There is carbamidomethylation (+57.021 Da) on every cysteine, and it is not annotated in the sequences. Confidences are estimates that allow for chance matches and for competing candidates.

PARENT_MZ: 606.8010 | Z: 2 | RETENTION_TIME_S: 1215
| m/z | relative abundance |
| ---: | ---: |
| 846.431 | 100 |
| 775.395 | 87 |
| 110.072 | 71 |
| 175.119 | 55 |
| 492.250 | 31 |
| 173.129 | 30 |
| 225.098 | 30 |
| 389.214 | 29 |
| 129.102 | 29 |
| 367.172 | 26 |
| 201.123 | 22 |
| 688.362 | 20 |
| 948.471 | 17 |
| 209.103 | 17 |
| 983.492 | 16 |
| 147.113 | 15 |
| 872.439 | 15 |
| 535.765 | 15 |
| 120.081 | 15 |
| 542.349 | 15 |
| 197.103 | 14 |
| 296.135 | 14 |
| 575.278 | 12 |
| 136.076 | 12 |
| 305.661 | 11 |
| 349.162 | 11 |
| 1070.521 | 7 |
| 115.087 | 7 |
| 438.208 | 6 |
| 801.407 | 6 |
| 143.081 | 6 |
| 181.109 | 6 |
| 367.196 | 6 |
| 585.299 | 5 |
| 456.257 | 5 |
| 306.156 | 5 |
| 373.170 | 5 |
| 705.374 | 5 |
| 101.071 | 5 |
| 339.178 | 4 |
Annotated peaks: 175.12 = y1+ +R, 575.28 = y5+, 688.36 = y6+ +L, 846.43 = y8+ +GT, 209.10 = b2+ +AH, 367.17 = b4+ +TG, 349.16 = b4-H2O+, 181.11 = a2+, 339.18 = a4+, 296.14 = int(HTG), 110.07 = Imm-H
Candidates:
1) AHTGGTLDDGIR: 90%
PTMs: none | Elemental formula: C49H81N17O19 | Mass error: -1.7 ppm | Share of listed intensity explained: 42% | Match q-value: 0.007 | Protein match: Zinc finger protein GLI2 (Gli2, Q0VGT2) | Protein's organism: Mus musculus

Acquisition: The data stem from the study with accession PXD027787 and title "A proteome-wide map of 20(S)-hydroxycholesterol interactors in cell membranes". The sample was prepared from Mus musculus. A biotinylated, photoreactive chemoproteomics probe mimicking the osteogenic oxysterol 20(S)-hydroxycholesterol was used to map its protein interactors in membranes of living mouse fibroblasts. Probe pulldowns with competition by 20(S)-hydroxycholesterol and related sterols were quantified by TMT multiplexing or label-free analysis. Recorded for this sample: strain: NIH3T3; material: cell lysate; extract: biotinylated 20(S)-hydroxycholesterol probe pulldown. Digestion enzyme: trypsin. Fragmentation technique: HCD.